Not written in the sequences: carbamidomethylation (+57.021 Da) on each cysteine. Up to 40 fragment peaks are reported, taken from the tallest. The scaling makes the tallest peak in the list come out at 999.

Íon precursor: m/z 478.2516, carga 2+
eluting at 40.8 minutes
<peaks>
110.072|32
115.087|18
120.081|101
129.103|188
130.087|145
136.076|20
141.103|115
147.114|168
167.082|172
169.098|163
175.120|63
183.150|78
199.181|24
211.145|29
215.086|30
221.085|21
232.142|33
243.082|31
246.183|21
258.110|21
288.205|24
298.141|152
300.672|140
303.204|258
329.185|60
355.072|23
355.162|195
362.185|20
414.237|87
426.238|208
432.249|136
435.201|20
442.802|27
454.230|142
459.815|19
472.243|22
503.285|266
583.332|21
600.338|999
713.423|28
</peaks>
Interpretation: [Gln->pyro-Glu]-QMLPAEGVK - 99%
Explained intensity: 79% | From protein: NBAS subunit of NRZ tethering complex (NBAS, A2RRP1) | Position in protein: 2232-2240 | Organism: Homo sapiens | Neutral mass: 954.489 Da | Order not fixed by the main ion series: Q1-M2
Fragment assignments:
<peaks>
110.072|32 = n/a
115.087|18 = n/a
120.081|101 = n/a
129.103|188 = y1-H2O
130.087|145 = y1-NH3
136.076|20 = n/a
141.103|115 = internal PA-CO
147.114|168 = y1
167.082|172 = n/a
169.098|163 = internal PA
175.120|63 = n/a
183.150|78 = internal LP-CO
199.181|24 = n/a
211.145|29 = internal LP
215.086|30 = a2
221.085|21 = n/a
232.142|33 = n/a
243.082|31 = b2
246.183|21 = y2
258.110|21 = internal AEG
288.205|24 = n/a
298.141|152 = internal PAE
300.672|140 = y6++
303.204|258 = y3
329.185|60 = n/a
355.072|23 = n/a
355.162|195 = internal PAEG
362.185|20 = n/a
414.237|87 = y4-H2O
426.238|208 = n/a
432.249|136 = y4
435.201|20 = n/a
442.802|27 = n/a
454.230|142 = internal PAEGV
459.815|19 = n/a
472.243|22 = n/a
503.285|266 = y5
583.332|21 = n/a
600.338|999 = y6
713.423|28 = y7
</peaks>

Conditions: The sample was prepared from Homo sapiens. Cleavage enzyme: trypsin. Acquired with HCD fragmentation.